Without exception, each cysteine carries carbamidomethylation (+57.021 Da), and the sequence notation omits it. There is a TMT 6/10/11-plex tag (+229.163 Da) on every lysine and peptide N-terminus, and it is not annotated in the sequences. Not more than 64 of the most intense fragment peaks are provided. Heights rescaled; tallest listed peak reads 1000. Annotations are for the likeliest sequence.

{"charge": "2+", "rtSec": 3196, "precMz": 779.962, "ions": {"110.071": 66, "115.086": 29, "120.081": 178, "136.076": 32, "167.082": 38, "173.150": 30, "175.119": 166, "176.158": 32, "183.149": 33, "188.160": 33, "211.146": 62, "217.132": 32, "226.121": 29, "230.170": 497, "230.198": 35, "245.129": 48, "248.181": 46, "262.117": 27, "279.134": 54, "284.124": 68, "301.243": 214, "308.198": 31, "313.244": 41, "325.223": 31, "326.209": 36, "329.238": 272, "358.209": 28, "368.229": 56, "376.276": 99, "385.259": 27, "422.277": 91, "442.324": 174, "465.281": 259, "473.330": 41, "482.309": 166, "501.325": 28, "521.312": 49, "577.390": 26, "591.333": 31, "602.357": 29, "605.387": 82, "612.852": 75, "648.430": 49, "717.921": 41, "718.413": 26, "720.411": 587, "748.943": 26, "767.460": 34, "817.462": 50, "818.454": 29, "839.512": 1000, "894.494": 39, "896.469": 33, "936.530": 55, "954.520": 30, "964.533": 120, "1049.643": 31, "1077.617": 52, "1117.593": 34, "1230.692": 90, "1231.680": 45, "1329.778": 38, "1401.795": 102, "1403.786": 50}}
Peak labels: 175.119 is y1 +R, 385.259 is y3 +PL, 482.309 is y4 +P, 839.512 is y7 +PFL, 1117.593 is y9 +YD, 1230.692 is y10 +L, 329.238 is b1 +V, 442.324 is b2 +L, 605.387 is b3 +Y, 720.411 is b4 +D, 817.462 is b5 +P, 964.533 is b6 +F, 1077.617 is b7 +L, 368.229 is y3-NH3, 465.281 is y4-NH3, 936.530 is y8-H2O, 301.243 is a1, 577.390 is a3, 183.149 is internal LP-CO, 211.146 is internal LP, 217.132 is internal PF-CO, 245.129 is internal PF, 308.198 is internal LPP, 120.081 is Imm-F, 136.076 is Imm-Y, 230.170 is intact tag
Match: VLYDPFLPPLR
Confidence: confident
Other candidates: none in contention
Mods: only the fixed ones
Backbone bonds with an ion: 9 of 10
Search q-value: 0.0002
Source protein: Carbonic anhydrase-related protein 11 (CA11, O75493)
Residues: 78-88
Measured neutral mass: 1557.909 Da

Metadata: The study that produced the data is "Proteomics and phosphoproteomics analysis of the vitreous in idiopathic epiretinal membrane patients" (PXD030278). Sample organism: Homo sapiens. Sample conditions: material: vitreous humor. The proteins underwent trypsin digestion. Acquired on Orbitrap Exploris 480 with HCD.